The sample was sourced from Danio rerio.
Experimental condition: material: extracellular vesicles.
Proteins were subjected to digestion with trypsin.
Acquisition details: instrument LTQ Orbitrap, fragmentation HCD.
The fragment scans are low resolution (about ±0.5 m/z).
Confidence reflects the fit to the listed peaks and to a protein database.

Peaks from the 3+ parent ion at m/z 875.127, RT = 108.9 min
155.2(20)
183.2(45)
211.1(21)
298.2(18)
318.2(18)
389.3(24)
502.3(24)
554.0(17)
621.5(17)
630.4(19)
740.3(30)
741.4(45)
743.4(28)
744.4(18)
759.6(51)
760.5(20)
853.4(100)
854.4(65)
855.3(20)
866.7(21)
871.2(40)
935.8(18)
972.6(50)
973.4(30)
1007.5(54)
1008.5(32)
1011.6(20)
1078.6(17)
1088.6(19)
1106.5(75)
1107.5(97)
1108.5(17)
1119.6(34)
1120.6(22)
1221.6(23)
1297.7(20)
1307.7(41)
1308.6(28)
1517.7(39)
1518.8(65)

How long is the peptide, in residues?
Residue count: 25.

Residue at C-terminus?
Residue: lysine (K).

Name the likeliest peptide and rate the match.
GHLESTDLPGVPISTFTQLQLAGNK
Assignment confidence: confident, 99%
Close rivals: none close

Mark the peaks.
y3 (318.2) | y4 (389.3) | y5 (502.3) | b11^2 (554.0) | y6 (630.4) | b7 (740.3) | y7 (743.4) | y14^2 (759.6) | b8 (853.4) | b8 iso1 (854.4) | y9 (972.6) | y9 iso1 (973.4) | b10 (1007.5) | b10 iso1 (1008.5) | a11 (1078.6) | b11-18 (1088.6) | b11 (1106.5) | y10 (1119.6) | y10 iso1 (1120.6) | y12 (1307.7) | y12 iso1 (1308.6) | y14 (1517.7)

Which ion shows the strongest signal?
Peak m/z 853.4 -> b8: the first 8 residues (GHLESTDL), charge 1+.

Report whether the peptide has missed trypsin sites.
None were missed.

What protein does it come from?
FRAS1-related extracellular matrix protein 3 precursor (frem3, B6IDE8), residues 1419 to 1443.

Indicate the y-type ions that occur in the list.
y3, y4, y5, y6, y7, y9, y10, y12 and y14.